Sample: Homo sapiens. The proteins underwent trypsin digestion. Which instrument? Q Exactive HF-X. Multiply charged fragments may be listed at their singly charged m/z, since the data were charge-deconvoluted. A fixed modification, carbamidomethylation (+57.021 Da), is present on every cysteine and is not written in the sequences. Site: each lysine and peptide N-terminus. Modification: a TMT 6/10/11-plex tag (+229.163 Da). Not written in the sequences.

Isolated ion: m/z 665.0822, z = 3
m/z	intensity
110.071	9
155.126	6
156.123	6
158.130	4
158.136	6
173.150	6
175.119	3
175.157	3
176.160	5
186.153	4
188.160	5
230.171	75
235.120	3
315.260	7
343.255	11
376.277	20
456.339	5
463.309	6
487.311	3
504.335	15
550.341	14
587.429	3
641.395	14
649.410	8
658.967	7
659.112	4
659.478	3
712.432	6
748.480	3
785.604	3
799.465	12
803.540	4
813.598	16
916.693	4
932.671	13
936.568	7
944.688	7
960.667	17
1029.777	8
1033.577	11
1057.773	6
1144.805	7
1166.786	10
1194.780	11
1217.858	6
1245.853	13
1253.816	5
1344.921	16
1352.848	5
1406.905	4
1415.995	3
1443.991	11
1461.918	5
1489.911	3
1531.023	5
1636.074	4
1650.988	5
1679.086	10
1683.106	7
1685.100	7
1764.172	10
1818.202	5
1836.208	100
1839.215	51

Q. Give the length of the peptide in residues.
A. 11 residues in total.

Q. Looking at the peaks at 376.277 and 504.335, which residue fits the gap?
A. gap=128.058; residue=glutamine (Q); residue mass=128.059

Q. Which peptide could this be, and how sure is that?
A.
* ILKFPHSAHQK (99%)

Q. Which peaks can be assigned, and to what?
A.
imm(H) 110.071
cleaved tag 230.171
a1 315.260
b1 343.255
y1 376.277
b2 456.339
y2-NH3 487.311
y2 504.335
y3 641.395
y4 712.432
a3 785.604
y5 799.465
b3 813.598
a4 932.671
b4 960.667
y7 1033.577
a6 1166.786
b6 1194.780
b8 1352.848
a9 1461.918
b9 1489.911
y10 1650.988

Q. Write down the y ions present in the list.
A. y1, y2, y3, y4, y5, y7 and y10.

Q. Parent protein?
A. Large ribosomal subunit protein eL14 (RPL14, P50914), residues 61 to 71.